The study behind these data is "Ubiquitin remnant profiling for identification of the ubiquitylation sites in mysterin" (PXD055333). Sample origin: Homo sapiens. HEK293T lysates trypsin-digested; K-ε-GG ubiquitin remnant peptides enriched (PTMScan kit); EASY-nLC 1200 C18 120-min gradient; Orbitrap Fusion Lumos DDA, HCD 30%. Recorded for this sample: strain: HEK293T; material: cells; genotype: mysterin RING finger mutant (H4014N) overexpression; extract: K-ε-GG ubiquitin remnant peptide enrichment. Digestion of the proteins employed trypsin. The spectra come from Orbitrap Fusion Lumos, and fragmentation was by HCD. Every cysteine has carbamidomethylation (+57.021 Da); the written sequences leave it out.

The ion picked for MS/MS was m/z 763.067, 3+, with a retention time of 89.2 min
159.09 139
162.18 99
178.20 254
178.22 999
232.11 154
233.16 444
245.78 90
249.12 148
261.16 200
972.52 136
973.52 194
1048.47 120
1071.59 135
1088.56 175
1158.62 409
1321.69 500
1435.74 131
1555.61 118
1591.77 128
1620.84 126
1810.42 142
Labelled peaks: W immonium 159.09, a2 233.16, FT internal 249.12, b2 261.16, y7 972.52, y8 1071.59, y9 1158.62, y10 1321.69, y12 1620.84
First choice: IFTFGTWIYSVNK(gg)EQLAR - 90%
Mods: a diglycine remnant of ubiquitin on K13
Bond coverage: 6 of 17
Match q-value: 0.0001
From protein: E3 ubiquitin-protein ligase XIAP (XIAP, P98170)
Residues: 269-286
Stretches of unproven order: I1-F2, T3-T6, W7-I8, N12-R18